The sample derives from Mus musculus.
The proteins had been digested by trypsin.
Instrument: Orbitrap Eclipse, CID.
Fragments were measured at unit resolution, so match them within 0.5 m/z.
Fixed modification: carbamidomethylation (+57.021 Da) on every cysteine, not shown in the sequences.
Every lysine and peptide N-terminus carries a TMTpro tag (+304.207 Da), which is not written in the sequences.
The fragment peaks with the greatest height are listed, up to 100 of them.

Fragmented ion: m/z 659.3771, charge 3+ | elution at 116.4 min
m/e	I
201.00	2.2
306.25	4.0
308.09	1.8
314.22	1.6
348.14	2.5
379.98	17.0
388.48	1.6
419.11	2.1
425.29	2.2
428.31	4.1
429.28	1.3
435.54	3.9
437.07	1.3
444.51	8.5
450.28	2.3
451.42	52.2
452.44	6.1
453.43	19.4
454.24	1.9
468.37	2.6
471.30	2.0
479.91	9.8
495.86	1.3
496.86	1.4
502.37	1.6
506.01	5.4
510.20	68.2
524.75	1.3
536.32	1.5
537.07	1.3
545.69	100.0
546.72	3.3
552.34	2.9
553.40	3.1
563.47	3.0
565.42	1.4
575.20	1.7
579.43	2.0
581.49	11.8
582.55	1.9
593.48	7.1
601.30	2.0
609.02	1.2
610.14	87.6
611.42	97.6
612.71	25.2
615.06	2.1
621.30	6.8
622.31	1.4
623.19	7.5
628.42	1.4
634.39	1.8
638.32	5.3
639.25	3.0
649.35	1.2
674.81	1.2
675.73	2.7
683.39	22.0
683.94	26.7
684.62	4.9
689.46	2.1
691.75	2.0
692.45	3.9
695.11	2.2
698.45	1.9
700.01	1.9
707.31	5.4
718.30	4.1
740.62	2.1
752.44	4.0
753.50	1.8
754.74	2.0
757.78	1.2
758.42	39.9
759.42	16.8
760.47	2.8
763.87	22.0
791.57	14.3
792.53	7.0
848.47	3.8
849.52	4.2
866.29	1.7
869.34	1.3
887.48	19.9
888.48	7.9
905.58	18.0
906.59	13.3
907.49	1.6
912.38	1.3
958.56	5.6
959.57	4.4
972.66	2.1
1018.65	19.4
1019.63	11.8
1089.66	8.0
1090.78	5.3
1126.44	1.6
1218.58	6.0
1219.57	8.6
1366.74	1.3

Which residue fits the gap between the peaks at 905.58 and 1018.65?
Between the peaks lies a gap of 113.07, matching leucine or isoleucine (L/I), for which the residue mass is 113.08.

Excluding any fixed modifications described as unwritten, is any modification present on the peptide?
No, there is none to report.

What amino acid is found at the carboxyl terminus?
That is lysine (K).

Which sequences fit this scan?
1. YLPIGGLAEFCK | very high, 99%

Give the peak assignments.
b8++ at 545.69, y2 at 611.42, b9++ at 610.14, b7++ at 510.20, y1 at 451.42, y3 at 758.42, b10++ at 683.39, b11++ at 763.87, y4 at 887.48, b6++ at 453.43, b7 at 1018.65, b6 at 905.58, y3++ at 379.98, y3 isotope at 759.42, b4 at 791.57, b6 isotope at 906.59, b2 at 581.49, b7 isotope at 1019.63, y5++ at 479.91, y4++ or b6-H2O++ at 444.51, b8 at 1089.66, y4 isotope at 888.48, b4 isotope at 792.53, y1 isotope at 452.44, y5 at 958.56, b8 isotope at 1090.78, y2++ at 306.25, b5 at 848.47, a2 at 553.40, b2-H2O at 563.47, b1 at 468.37, y10-H2O++ at 689.46, b2 isotope at 582.55

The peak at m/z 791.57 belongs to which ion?
Peak m/z 791.57 -> b4: the first 4 residues (YLPI), charge 1+.

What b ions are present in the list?
b1, b2, b4, b5, b6, b7, b8, b9, b10 and b11.

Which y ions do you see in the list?
y1, y2, y3, y4 and y5.

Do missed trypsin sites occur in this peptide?
None.